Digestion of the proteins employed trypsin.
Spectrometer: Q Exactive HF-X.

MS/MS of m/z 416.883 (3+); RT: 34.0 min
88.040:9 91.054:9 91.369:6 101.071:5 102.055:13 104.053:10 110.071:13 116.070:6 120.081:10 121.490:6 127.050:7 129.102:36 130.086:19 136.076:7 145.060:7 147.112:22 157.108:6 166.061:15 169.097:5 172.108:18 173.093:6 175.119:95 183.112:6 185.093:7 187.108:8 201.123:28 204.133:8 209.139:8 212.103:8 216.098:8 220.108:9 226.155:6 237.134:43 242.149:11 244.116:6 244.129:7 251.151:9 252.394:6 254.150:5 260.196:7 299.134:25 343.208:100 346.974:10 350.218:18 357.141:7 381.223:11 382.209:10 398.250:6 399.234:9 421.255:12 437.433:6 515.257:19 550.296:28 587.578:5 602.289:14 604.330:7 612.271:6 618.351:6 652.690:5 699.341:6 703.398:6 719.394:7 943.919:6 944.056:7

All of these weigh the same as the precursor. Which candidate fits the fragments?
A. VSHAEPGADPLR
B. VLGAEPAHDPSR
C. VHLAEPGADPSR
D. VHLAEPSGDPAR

VHLAEPSGDPAR, option D. Looking at matched b and y ions, we get 2 for A, 1 for B, 7 for C and 10 for D.

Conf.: confident, 99%
Fragment ions: 88.040 is imm D; 102.055 is imm E; 110.071 is imm H; 127.050 is SG-H2O internal; 145.060 is SG internal; 157.108 is y(1)-H2O; 169.097 is PA internal; 172.108 is y(3)^2+; 175.119 is y(1); 185.093 is PS internal; 209.139 is a(2); 237.134 is b(2); 251.151 is HL internal; 343.208 is y(3); 350.218 is b(3); 357.141 is PSGD internal; 421.255 is b(4); 515.257 is y(5); 550.296 is b(5); 602.289 is y(6); 699.341 is y(7)